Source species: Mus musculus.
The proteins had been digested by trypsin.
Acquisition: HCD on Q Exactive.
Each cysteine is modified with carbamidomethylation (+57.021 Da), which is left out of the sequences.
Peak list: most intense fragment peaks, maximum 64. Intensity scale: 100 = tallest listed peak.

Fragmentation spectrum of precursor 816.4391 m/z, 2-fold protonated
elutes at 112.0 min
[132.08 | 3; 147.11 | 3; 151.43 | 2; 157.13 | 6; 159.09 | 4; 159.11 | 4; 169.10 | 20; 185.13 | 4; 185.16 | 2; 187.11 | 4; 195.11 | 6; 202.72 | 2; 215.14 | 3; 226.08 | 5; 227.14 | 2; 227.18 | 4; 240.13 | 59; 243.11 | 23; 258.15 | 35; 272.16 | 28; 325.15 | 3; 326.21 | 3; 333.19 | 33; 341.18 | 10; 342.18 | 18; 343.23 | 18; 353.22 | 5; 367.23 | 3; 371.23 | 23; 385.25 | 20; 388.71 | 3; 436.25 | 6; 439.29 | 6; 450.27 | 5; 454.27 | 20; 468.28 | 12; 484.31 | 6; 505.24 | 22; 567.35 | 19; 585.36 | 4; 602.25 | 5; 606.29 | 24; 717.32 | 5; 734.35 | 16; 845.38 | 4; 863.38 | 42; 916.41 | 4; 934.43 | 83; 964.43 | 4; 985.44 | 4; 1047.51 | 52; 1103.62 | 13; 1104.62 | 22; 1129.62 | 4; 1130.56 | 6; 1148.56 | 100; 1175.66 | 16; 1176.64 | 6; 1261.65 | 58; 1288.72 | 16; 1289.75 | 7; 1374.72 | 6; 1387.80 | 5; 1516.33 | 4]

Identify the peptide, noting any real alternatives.
VSALLTPAEQTSTWK (0.99)

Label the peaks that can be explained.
{"y1": 147.11, "y2": 333.19, "y9": 1047.51, "y10": 1148.56, "y11": 1261.65, "y12": 1374.72, "b2": 187.11, "b3": 258.15, "b4": 371.23, "b5": 484.31, "b6": 585.36, "y10-H2O": 1130.56, "b2-H2O": 169.10, "b3-H2O": 240.13, "b4-H2O": 353.22, "b6-H2O": 567.35, "a2": 159.11, "a4": 343.23, "int AL-CO": 157.13, "int AL": 185.13, "int LT": 215.14, "int LL": 227.18, "int SAL": 272.16, "int SALL": 385.25, "imm. W": 159.09}

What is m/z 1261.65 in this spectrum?
m/z 1261.65 = y11; the last 11 residues (LTPAEQTSTWK), charge 1+.

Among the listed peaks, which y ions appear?
y1, y2, y9, y10, y11 and y12.

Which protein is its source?
Apolipoprotein B-100 (Apob, E9Q414), residues 1969 to 1983.

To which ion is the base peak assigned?
The ion at m/z 1148.56 is y10, corresponding to the last 10 residues (TPAEQTSTWK), charge 1+.